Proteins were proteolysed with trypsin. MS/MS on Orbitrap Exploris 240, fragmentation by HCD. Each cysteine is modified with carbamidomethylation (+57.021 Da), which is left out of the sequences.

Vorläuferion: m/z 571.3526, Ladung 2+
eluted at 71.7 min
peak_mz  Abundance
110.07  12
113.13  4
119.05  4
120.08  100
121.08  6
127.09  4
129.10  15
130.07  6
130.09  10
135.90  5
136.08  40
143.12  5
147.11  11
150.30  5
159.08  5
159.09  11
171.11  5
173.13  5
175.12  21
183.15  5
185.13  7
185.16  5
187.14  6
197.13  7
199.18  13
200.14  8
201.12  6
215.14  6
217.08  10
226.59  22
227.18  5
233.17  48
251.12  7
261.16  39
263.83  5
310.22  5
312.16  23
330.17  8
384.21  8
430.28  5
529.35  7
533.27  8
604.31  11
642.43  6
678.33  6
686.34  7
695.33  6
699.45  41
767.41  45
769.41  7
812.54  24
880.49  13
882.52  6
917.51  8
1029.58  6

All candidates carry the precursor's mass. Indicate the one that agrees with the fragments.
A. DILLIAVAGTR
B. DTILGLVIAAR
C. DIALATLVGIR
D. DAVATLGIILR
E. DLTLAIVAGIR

B (DTILGLVIAAR). The number of matched b and y ions is 1 for A, 8 for B, 1 for C, 1 for D and 4 for E.

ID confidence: 99%
Peak assignments:
ion	m/z
y1	175.12
b2	217.08
b3-H2O	312.16
b3	330.17
y4	430.28
y5	529.35
y6	642.43
y7	699.45
y8	812.54